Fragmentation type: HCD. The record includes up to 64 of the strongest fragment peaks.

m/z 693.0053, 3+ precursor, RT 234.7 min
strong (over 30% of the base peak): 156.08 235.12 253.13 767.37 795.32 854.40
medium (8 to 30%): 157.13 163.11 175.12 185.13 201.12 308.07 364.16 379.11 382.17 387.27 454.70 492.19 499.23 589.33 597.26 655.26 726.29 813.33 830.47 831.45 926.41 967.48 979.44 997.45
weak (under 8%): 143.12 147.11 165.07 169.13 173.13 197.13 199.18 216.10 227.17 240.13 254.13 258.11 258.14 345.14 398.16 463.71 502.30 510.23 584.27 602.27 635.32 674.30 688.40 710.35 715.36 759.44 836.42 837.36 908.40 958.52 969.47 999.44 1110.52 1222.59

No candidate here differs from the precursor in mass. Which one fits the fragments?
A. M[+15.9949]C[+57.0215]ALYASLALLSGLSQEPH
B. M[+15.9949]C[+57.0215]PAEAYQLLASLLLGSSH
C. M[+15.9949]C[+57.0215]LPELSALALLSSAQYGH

A, sequence M[+15.9949]C[+57.0215]ALYASLALLSGLSQEPH. Matched ions (b and y): 17 for A, 2 for B and 2 for C.

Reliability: 0.99
Peak assignments:
* 156.08 = y(1)
* 157.13 = internal AL-28
* 173.13 = internal SL-28
* 185.13 = internal AL
* 199.18 = internal LL-28
* 201.12 = internal SL
* 216.10 = internal SQ
* 227.17 = internal LL
* 235.12 = y(2)-18
* 240.13 = internal LSG-18
* 253.13 = y(2)
* 258.11 = internal QE
* 258.14 = internal LSG
* 308.07 = b(2)
* 345.14 = internal SQE
* 364.16 = y(3)-18
* 379.11 = b(3)
* 382.17 = y(3)
* 492.19 = b(4)
* 510.23 = y(4)
* 597.26 = y(5)
* 655.26 = b(5)
* 710.35 = y(6)
* 726.29 = b(6)
* 767.37 = y(7)
* 795.32 = b(7)-18
* 813.33 = b(7)
* 854.40 = y(8)
* 908.40 = b(8)-18
* 926.41 = b(8)
* 967.48 = y(9)
* 979.44 = b(9)-18
* 997.45 = b(9)